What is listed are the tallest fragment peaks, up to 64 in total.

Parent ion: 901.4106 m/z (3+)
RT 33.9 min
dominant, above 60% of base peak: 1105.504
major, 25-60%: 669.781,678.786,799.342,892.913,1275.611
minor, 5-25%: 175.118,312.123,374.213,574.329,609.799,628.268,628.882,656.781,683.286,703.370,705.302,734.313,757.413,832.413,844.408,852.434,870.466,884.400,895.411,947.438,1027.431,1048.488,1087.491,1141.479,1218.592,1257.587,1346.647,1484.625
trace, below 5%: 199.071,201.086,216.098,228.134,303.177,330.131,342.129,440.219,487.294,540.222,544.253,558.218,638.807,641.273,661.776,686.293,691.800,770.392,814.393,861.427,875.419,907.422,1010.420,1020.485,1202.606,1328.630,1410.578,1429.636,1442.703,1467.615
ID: (+42.01)-ASEKPEDPMNNTAGIGTDEESIAQR
Certainty: 99%
Modified residues: acetylation on the N-terminus; Calculated mass: 2701.2137 Da; Precursor mass error: -1.4 ppm; Share of listed intensity explained: 77%; Backbone bonds with an ion: 19 of 24; Measured neutral mass: 2701.210 Da; Order taken from the database: A1-S2, K4-D7, P8-M9
Fragment ions: 175.118 [y1], 201.086 [b2], 216.098 [internal NT], 228.134 [internal GIG], 303.177 [y2], 330.131 [b3], 342.129 [internal PED], 374.213 [y3], 487.294 [y4], 544.253 [y10-H2O²⁺], 574.329 [y5], 609.799 [y11²⁺], 628.268 [b11²⁺], 669.781 [b12-H2O²⁺], 678.786 [b12²⁺], 703.370 [y6], 705.302 [b13-H2O²⁺], 799.342 [b7], 814.393 [y7-H2O], 832.413 [y7], 895.411 [prec-H2O³⁺], 947.438 [y8], 1010.420 [b9-NH3], 1027.431 [b9], 1048.488 [y9], 1087.491 [y10-H2O], 1105.504 [y10], 1141.479 [b10], 1218.592 [y11], 1257.587 [y12-H2O], 1275.611 [y12], 1328.630 [y13-H2O], 1346.647 [y13], 1410.578 [b13-NH3], 1484.625 [b14]

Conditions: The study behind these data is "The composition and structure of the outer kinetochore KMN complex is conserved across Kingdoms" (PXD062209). The sample analysed here came from Arabidopsis thaliana. Conditions of this sample: material: cell suspension culture; extract: GSrhino affinity purification, on-bead digest. Digested with trypsin. Mass spectrometer: Q Exactive.